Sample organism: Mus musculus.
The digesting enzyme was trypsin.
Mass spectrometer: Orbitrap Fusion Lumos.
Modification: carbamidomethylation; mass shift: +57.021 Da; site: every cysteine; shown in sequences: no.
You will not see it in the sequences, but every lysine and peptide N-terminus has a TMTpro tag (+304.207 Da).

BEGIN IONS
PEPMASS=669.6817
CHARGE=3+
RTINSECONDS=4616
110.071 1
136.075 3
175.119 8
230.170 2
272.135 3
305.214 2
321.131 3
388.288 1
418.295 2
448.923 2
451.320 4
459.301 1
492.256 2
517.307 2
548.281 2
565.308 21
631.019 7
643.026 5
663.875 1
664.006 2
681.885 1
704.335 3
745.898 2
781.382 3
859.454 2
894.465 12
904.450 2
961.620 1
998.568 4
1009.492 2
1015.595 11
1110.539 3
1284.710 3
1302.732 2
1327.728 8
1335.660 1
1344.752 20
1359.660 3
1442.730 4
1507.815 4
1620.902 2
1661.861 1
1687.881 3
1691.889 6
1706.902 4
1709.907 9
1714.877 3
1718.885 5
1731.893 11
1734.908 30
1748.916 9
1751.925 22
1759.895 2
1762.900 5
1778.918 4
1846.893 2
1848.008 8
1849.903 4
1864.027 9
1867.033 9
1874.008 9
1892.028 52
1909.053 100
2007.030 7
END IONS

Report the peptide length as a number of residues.
Length: 13 residues.

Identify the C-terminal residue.
Arginine, R.

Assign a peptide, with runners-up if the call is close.
1) RLS[+79.9663]RTDLTDYLNR: 0.85
2) RLSRT[+79.9663]DLTDYLNR: 0.10

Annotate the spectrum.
{"136.075": "Y immonium", "175.119": "y1", "272.135": "y2-NH3", "305.214": "intact tag", "548.281": "y4-NH3", "565.308": "y4", "664.006": "precursor-NH3(3+)", "781.382": "y6", "894.465": "y7", "1009.492": "y8", "1015.595": "b6-H3PO4", "1110.539": "y9", "1335.660": "y11-H3PO4", "1344.752": "b9-H3PO4", "1442.730": "b9", "1507.815": "b10-H3PO4", "1620.902": "b11-H3PO4", "1718.885": "b11", "2007.030": "precursor"}

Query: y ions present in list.
y1, y4, y6, y7, y8 and y9.